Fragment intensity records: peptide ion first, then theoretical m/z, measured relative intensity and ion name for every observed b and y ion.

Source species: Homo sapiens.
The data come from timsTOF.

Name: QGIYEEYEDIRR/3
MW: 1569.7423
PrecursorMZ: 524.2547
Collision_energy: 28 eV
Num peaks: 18
222.656 20 y3++
280.169 23 y4++
299.171 6 b3
331.220 7 y2
426.222 11 y6++
444.304 9 y3
490.743 20 y7++
555.265 100 y8++
559.331 15 y4
591.277 7 b5
636.796 48 y9++
688.374 7 y5
693.338 16 y10++
698.823 15 b11++
720.320 8 b6
721.849 18 y11++
851.437 5 y6
980.480 3 y7

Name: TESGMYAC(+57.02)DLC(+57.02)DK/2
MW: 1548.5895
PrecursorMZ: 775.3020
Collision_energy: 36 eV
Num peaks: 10
422.170 59 y3
650.281 100 y5
669.255 99 b6
810.312 46 y6
881.349 91 y7
1015.350 75 b9
1044.412 64 y8
1128.434 89 b10
1319.506 62 y11
1448.549 36 y12

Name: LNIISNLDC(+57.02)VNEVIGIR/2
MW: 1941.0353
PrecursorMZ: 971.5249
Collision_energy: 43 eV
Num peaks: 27
228.134 24 b2
288.203 10 y2
341.218 100 b3
345.224 63 y3
454.302 34 b4
458.309 43 y4
541.334 28 b5
557.377 11 y5
655.377 22 b6
686.420 22 y6
768.461 36 b7
800.462 43 y7
883.488 14 b8
899.531 27 y8
1043.519 3 b9
1059.562 13 y9
1142.587 8 b10
1174.589 51 y10
1256.630 3 b11
1287.673 19 y11
1385.673 3 b12
1401.715 3 y12
1484.741 3 b13
1488.748 21 y13
1597.825 3 b14
1601.832 5 y14
1654.847 3 b15

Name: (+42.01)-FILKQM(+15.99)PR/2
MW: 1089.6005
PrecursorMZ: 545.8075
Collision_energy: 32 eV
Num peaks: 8
272.172 97 y2
303.170 87 b2
416.254 78 b3
419.207 59 y3
547.266 100 y4
675.361 34 y5
788.445 31 y6
916.496 38 b7

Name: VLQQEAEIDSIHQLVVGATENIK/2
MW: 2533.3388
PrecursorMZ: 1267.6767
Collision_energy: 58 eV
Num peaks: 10
341.218 7 b3
669.357 3 b6
798.399 100 b7
911.483 51 b8
1113.542 3 b10
1226.626 6 b11
1308.727 6 y12
1421.811 5 y13
1604.828 2 b14
1623.870 4 y15

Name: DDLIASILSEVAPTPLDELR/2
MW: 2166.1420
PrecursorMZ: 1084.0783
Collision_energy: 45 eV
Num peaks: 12
528.266 68 b5
615.298 100 b6
841.467 48 b8
843.457 85 y7
928.499 71 b9
940.510 58 y8
1011.547 31 y9
1057.541 48 b10
1110.615 50 y10
1156.610 34 b11
1227.647 43 b12
1326.690 28 y12

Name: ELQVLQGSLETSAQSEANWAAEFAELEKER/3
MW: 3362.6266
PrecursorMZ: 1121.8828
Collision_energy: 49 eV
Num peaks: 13
371.193 100 b3
470.261 35 b4
583.345 39 b5
711.404 74 b6
803.426 36 y6
874.463 28 y7
1134.032 69 y20++
1255.096 89 y22++
1292.648 43 y11
1327.122 84 y24++
1391.152 90 y25++
1447.694 98 y26++
1497.228 52 y27++

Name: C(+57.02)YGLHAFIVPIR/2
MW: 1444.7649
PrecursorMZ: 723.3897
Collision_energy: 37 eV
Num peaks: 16
288.203 100 y2
324.101 41 b2
381.123 62 b3
385.256 83 y3
484.324 57 y4
494.207 27 b4
597.408 31 y5
631.266 95 b5
702.303 36 b6
744.477 55 y6
815.514 67 y7
849.371 36 b7
952.573 65 y8
962.455 96 b8
1061.524 36 b9
1122.678 32 y10

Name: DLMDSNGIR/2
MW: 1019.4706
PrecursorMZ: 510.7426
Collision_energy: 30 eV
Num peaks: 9
229.118 23 b2
288.203 24 y2
345.224 13 y3
360.159 28 b3
459.267 25 y4
475.186 9 b4
546.299 88 y5
661.326 99 y6
792.367 100 y7

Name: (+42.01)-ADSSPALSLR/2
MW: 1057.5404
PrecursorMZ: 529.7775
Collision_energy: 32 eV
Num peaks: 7
375.235 26 y3
488.319 15 y4
559.356 38 y5
656.409 100 y6
743.441 64 y7
830.473 28 y8
945.500 41 y9